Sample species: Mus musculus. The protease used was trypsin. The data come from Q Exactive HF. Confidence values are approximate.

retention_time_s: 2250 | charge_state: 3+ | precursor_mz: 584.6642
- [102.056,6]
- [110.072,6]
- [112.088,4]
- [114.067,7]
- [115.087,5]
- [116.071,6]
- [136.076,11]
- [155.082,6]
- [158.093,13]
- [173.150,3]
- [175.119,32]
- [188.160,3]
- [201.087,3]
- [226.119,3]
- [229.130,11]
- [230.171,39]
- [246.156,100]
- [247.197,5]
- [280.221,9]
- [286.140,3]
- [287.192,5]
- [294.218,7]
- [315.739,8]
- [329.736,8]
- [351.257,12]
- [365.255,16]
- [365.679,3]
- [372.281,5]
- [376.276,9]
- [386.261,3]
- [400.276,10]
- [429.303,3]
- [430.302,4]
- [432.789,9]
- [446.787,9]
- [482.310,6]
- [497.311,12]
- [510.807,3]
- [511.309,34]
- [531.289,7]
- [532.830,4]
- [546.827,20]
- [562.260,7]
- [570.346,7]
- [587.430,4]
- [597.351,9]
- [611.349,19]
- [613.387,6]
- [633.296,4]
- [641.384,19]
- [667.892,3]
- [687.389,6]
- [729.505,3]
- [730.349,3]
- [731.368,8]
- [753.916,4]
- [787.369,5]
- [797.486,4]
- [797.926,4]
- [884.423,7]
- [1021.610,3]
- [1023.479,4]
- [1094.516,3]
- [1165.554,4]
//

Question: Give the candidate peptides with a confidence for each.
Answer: [TMT6plex]-K[TMT6plex]AAYEAELGDAR, probability 99%

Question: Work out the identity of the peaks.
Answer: y2 at 246.156; tag ion at 230.171; b5^2 at 511.309; y1 at 175.119; b6^2 at 546.827; b7^2 at 611.349; b3^2 at 365.255; y1-NH3 at 158.093; y2-NH3 at 229.130; imm Y at 136.076; b4^2 at 446.787; b2^2 at 329.736; y7 at 731.368; b1^2 at 294.218; y5 at 531.289; imm E at 102.056; imm R-NH3 at 112.088; b10^2 at 753.916; y11 at 1165.554; y9 at 1023.479; b1 at 587.430; internal LGD at 286.140; b3 at 729.505; internal EA at 201.087; b5 at 1021.610; y10 at 1094.516; b8^2 at 667.892

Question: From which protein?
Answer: Prelamin-A/C (Lmna, P48678), residues 78 to 89.